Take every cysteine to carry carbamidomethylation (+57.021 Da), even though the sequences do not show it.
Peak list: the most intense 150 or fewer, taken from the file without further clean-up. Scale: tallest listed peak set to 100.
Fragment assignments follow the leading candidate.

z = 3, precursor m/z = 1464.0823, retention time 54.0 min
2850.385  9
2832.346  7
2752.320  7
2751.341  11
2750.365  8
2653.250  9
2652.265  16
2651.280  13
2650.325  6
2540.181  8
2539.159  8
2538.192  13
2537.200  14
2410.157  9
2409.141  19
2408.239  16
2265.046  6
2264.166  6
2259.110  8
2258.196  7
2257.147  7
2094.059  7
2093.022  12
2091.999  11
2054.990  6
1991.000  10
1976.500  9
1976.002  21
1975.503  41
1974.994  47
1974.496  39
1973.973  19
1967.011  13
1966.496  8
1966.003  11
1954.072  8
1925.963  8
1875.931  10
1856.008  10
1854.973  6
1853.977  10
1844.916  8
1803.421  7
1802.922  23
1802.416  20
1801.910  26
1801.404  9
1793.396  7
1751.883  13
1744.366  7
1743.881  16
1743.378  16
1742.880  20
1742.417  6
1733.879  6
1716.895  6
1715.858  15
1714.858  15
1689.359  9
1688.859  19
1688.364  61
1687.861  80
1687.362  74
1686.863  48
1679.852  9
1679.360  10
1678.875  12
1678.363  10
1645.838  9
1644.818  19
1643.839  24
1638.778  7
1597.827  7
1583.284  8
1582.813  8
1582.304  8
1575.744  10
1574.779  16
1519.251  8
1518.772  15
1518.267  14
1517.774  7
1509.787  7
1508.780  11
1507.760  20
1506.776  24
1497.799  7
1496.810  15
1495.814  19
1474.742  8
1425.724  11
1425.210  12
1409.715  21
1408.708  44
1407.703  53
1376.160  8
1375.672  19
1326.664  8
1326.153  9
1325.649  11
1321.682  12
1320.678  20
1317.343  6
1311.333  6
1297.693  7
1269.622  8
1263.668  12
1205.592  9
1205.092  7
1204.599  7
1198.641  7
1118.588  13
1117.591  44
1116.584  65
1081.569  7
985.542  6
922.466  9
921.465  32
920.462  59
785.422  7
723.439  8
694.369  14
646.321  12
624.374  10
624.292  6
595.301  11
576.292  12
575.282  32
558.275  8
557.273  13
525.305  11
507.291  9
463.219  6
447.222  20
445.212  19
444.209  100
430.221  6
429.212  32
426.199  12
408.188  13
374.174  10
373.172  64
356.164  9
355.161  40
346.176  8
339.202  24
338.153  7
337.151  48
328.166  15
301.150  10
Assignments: y4 = 595.301 | y5 +V = 694.369 | y7 +PE = 920.462 | y9 +PV = 1116.584 | y10 +F = 1263.668 | y11 +G = 1320.678 | y12 +S = 1407.703 | y13 +V = 1506.776 | y14 +H = 1643.839 | y15 +A = 1714.858 | y17 +FE = 1991.000 | y18 +T = 2091.999 | y22^2 = 1204.599 | y23 +E = 2537.200 | y24 +L = 2650.325 | y24^2 = 1325.649 | y28^2 = 1517.774 | y31^2 +PLQ = 1686.863 | y33^2 +TQ = 1801.404 | y36^2 +PTF = 1973.973 | b3 +[Acetyl]-TTQ = 373.172 | b4 +A = 444.209 | b17 = 1853.977 | y32-NH3^2 = 1742.417 | b3-H2O = 355.161 | b4-H2O = 426.199 | b6-H2O = 624.292 | b18-NH3 = 1966.003 | int(TQA) = 301.150 | int(PTF-H2O) = 328.166 | int(QPL) = 339.202 | int(PTF) = 346.176 | int(PTFT) = 447.222 | int(PLQSV) = 525.305 | int(PTFTQ) = 575.282 | int(PLQSVV) = 624.374 | b3-H2O M+1 = 356.164 | b3 M+1 = 374.174 | b4 M+1 = 445.212 | y7 M+1 = 921.465 | y7 M+2 = 922.466 | y9 M+1 = 1117.591 | y9 M+2 = 1118.588 | y22^2 M+1 = 1205.092 | y22^2 M+2 = 1205.592 | y11 M+1 = 1321.682 | y24^2 M+1 = 1326.153 | y24^2 M+2 = 1326.664 | y12 M+1 = 1408.708 | y12 M+2 = 1409.715 | y28^2 M+1 = 1518.267 | y28^2 M+2 = 1518.772 | y31^2 M+1 = 1687.362 | y31^2 M+2 = 1687.861 | y31^2 M+3 = 1688.364 | y15 M+1 = 1715.858 | y33^2 M+1 = 1801.910 | y33^2 M+2 = 1802.416 | y33^2 M+3 = 1802.922 | b17 M+1 = 1854.973 | b18-NH3 M+1 = 1967.011 | y23 M+1 = 2538.192
First choice: [Acetyl]-TTQAPTFTQPLQSVVVLEGSTATFEAHVSGFPVPEVSWFR (near certain)
Elemental formula: C202H301N49O61
Calculated monoisotopic mass: 4389.1958 Da
Precursor error: +6.7 ppm
Intensity explained: 58%
Neutral mass: 4389.225 Da
Order not fixed by the main ion series: T1-Q3, P5-F7, T8-Q9, P10-Q12, S13-V16, G19-A22, F24-E25, P32-V33, P34-E35, S37-R40

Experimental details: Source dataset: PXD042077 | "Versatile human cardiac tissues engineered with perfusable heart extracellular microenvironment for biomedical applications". Sample species: Sus scrofa domesticus. Decellularized porcine heart extracellular matrix (HEM) hydrogel, used as a scaffold for engineered human cardiac tissues, was profiled by bottom-up proteomics. The design tests reproducibility across production batches from one donor (A#1–A#3) and across different donor hearts (A, B, C). Porcine hearts decellularized and processed to ECM hydrogel; bottom-up proteomics digestion; LC-MS/MS on Q Exactive HF. The sample: material: decellularized heart extracellular matrix hydrogel. Digestion of the proteins employed trypsin. MS/MS on Q Exactive HF, fragmentation by HCD.